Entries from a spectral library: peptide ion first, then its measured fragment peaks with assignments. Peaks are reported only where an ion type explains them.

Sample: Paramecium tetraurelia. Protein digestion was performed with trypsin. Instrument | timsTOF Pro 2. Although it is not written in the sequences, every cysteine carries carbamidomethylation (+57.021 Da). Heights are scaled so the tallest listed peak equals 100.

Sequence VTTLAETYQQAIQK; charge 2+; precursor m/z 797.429
183.113   10 "b2-H2O"
187.143   17 "TL-CO internal"
201.122   12 "b2"
215.138   9 "TL internal"
284.159   52 "b3-H2O"
387.220   9 "TTLA internal"
388.259   10 "y3"
459.291   13 "y4"
715.404   17 "y6"
878.464   20 "y7"
979.514   74 "y8"
1108.557   84 "y9"
1179.601   100 "y10"
Certainty: 99%

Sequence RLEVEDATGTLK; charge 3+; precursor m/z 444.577
102.055   43 "immonium E"
129.102   12 "y1-H2O"
130.086   7 "y1-NH3"
147.112   11 "y1"
159.076   9 "TG internal"
173.091   3 "AT internal"
187.071   3 "DA internal"
201.122   18 "y4-NH3++"
211.107   3 "EV-H2O internal"
215.138   29 "TL internal"
227.065   7 "ED-H2O internal"
229.117   12 "EV internal"
242.113   6 "TGT-H2O internal"
243.133   18 "LE internal"
245.076   5 "ED internal"
260.123   7 "TGT internal"
260.196   12 "y2"
270.191   10 "b2"
344.144   6 "VED internal"
361.242   6 "y3"
371.238   9 "a3"
399.233   100 "b3"
418.264   31 "y4"
470.307   27 "a4"
480.289   3 "b4-H2O"
498.301   93 "b4"
501.302   7 "y5-H2O"
519.312   46 "y5"
572.341   7 "y6-H2O"
590.349   26 "y6"
599.351   6 "a5"
627.343   30 "b5"
687.365   17 "y7-H2O"
705.374   45 "y7"
724.357   3 "b6-H2O"
742.370   63 "b6"
813.402   9 "b7"
816.404   10 "y8-H2O"
834.413   8 "y8"
Certainty: 99%

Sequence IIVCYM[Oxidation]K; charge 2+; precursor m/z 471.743
72.081   7 "immonium V"
84.081   2 "immonium K-NH3"
86.097   100 "immonium L/I"
129.102   6 "y1-H2O"
130.085   1 "y1-NH3"
136.075   5 "immonium Y"
147.112   4 "y1"
199.180   60 "a2"
227.174   18 "b2"
230.149   2 "y2-CH4SO"
260.105   6 "VC internal"
294.148   7 "y2"
311.106   2 "YM[Oxidation] internal"
393.211   6 "y3-CH4SO"
423.168   7 "VCY internal"
457.207   9 "y3"
570.198   2 "VCYM[Oxidation] internal"
617.239   14 "y4"
652.309   40 "y5-CH4SO"
716.306   43 "y5"
765.390   7 "y6-CH4SO"
829.395   7 "y6"
Certainty: 99%